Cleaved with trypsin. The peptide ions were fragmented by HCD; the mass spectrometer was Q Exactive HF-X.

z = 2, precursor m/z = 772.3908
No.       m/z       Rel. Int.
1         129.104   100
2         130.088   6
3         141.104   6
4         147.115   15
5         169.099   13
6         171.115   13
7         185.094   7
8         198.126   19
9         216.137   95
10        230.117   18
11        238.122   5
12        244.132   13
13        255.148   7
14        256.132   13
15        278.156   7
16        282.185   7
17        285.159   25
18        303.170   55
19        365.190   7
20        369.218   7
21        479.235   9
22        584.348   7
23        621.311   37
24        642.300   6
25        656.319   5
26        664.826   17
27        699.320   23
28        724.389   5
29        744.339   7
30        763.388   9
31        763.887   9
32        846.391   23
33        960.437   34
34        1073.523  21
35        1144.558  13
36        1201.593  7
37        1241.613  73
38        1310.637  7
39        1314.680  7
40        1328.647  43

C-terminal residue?
It is lysine (K).

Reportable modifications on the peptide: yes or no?
Negative.

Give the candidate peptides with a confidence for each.
* SKSPALNFGYNSMK	0.99

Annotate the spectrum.
129.104 y1-H2O, 130.088 y1-NH3, 141.104 PA-CO internal, 147.115 y1, 169.099 PA internal, 185.094 SP internal, 198.126 b2-H2O, 216.137 b2, 238.122 SPA-H2O internal, 256.132 SPA internal, 278.156 y2, 282.185 PAL internal, 285.159 b3-H2O, 303.170 b3, 365.190 y3, 369.218 SPAL internal, 479.235 y4, 584.348 b6, 621.311 y11(2+), 642.300 y5, 656.319 y12-NH3(2+), 664.826 y12(2+), 699.320 y6, 763.388 parent-H2O(2+), 763.887 parent-H2O(2+) M+1, 846.391 y7, 960.437 y8, 1073.523 y9, 1144.558 y10, 1241.613 y11, 1310.637 y12-H2O, 1328.647 y12

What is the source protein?
Small ribosomal subunit protein uS12 (rpsL, A0AB35G0L6, Leuconostoc gelidum), residues 19 to 32.

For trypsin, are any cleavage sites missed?
Uncut after K2; total 1.

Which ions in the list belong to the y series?
y1, y2, y3, y4, y5, y6, y7, y8, y9, y10, y11 and y12.

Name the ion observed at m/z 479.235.
The ion y4 accounts for m/z 479.235: the last 4 residues (NSMK), charge 1+.